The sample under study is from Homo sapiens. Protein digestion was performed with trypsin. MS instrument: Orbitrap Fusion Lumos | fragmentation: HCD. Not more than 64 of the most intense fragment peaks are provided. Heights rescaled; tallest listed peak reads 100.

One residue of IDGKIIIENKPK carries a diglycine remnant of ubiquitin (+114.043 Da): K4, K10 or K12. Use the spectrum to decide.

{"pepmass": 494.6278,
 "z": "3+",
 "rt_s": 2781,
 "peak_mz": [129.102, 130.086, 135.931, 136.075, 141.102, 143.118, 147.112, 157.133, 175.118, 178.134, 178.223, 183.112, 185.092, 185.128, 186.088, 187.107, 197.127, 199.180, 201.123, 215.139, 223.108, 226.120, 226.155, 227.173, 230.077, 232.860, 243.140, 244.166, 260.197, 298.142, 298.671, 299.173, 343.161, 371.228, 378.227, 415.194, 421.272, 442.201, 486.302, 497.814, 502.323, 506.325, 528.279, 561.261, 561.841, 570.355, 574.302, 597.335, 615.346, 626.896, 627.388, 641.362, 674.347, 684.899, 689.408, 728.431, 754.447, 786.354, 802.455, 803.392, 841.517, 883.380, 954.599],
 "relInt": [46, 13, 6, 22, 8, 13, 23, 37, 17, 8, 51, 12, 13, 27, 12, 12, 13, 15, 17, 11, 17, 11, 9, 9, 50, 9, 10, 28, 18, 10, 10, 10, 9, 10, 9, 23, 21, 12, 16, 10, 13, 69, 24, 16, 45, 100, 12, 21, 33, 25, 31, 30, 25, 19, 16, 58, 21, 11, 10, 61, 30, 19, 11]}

The position is K4, as in IDGK(+114.04)IIIENKPK. y5 at 615.346, b5 at 641.362 and y6 at 728.431: consistent with K4, not with K10. Modification at K4 explains y5 at 615.346, b5 at 641.362 and y6 at 728.431; modification at K12 does not.

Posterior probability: 99%
What each peak is: {"y1-H2O": 129.102, "y1-NH3": 130.086, "y1": 147.112, "a2": 201.123, "y2-H2O": 226.155, "y2": 244.166, "y5-H2O++": 299.173, "internal DGK(+114.04)": 415.194, "y4": 486.302, "b4": 528.279, "y5-H2O": 597.335, "y5": 615.346, "y10++": 627.388, "b5": 641.362, "y11++": 684.899, "y6": 728.431, "b6": 754.447, "y7": 841.517, "y8": 954.599}